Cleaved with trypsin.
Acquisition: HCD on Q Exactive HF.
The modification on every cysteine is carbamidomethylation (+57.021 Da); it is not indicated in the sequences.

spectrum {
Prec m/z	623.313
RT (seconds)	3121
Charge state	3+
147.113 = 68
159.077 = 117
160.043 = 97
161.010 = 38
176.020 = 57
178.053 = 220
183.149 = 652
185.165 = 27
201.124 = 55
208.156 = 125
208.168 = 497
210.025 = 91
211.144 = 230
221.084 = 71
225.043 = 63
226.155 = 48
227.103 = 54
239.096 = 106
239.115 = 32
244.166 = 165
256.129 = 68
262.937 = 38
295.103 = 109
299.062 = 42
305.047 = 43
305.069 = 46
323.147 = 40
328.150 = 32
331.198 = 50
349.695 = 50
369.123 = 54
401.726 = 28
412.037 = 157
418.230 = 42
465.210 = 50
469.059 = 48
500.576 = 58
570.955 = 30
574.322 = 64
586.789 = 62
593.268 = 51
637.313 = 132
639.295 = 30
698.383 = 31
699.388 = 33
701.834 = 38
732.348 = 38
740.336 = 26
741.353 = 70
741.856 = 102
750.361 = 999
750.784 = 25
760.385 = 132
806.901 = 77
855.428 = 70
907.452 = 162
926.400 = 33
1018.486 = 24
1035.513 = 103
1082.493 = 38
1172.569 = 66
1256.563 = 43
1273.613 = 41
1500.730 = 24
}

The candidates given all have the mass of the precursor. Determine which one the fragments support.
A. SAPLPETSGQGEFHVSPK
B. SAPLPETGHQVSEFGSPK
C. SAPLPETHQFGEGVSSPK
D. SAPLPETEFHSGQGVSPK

C
Totals of matched b and y ions: 13 for A, 14 for B, 18 for C and 13 for D.

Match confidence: 99%
Assignments:
mz,ion
147.113,y1
244.166,y2
331.198,y3
418.230,y4
574.322,y6
760.385,y8
907.452,y9
1035.513,y10
1172.569,y11
586.789,y11(2+)
1273.613,y12
637.313,y12(2+)
701.834,y13(2+)
750.361,y14(2+)
806.901,y15(2+)
855.428,y16(2+)
159.077,b2
256.129,b3
226.155,y2-H2O
1018.486,y10-NH3
741.353,y14-H2O(2+)
639.295,b12-NH3(2+)
183.149,internal-PL-CO
211.144,internal-PL
227.103,internal-PE
239.115,internal-TH
328.150,internal-PET
465.210,internal-PETH
593.268,internal-PETHQ
740.336,internal-PETHQF
741.856,y14-H2O(2+) iso1